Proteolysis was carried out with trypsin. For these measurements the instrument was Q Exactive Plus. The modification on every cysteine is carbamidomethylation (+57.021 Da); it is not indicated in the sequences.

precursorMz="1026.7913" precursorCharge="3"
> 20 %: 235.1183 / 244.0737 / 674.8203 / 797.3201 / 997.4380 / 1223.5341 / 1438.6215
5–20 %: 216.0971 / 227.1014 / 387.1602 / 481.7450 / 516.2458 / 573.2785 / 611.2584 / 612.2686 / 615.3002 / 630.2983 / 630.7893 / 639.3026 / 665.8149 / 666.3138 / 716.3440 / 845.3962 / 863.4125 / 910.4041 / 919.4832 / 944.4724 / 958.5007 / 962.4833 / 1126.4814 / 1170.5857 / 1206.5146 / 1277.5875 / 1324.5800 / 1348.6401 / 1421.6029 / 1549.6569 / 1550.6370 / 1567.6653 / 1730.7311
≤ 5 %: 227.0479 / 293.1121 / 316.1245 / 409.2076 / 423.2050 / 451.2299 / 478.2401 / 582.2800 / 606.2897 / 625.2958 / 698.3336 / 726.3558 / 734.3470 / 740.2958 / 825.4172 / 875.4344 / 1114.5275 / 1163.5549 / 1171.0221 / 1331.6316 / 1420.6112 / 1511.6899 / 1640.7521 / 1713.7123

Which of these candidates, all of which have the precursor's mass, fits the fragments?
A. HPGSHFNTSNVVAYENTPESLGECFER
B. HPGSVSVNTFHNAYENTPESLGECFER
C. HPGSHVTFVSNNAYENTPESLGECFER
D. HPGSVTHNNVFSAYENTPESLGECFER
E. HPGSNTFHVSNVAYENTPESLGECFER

Answer: C
b and y ions matched in the spectrum: 20 for A, 23 for B, 27 for C, 22 for D and 20 for E.

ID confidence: 99%
Assigned peaks: 1223.5341 is y10, 797.3201 is y6, 235.1183 is b2, 997.4380 is y8, 674.8203 is b13++, 1438.6215 is y12, 962.4833 is b9, 639.3026 is b12++, 1567.6653 is y13, 612.2686 is y10++, 1324.5800 is y11, 611.2584 is y4, 666.3138 is b13-NH3++, 910.4041 is y7, 1730.7311 is y14, 615.3002 is b6, 665.8149 is b13-H2O++, 1421.6029 is y12-NH3, 863.4125 is b8, 1348.6401 is b13, 1550.6370 is y13-NH3, 387.1602 is int. SNNA, 1126.4814 is y9, 216.0971 is int. NT, 944.4724 is b9-H2O, 630.7893 is b12-NH3++, 716.3440 is b7, 630.2983 is b12-H2O++, 227.1014 is int. PE, 481.7450 is b9++, 573.2785 is b11-H2O++, 1206.5146 is y10-NH3, 1549.6569 is y13-H2O, 1277.5875 is b12, 845.3962 is b8-H2O, 698.3336 is b7-H2O, 582.2800 is b11++, 1163.5549 is b11, 740.2958 is y5, 423.2050 is b8-H2O++, 1640.7521 is b15, 478.2401 is int. PGSHV, 1713.7123 is y14-NH3, 451.2299 is y3, 293.1121 is int. YE, 1420.6112 is y12-H2O, 1511.6899 is b14, 316.1245 is int. SNN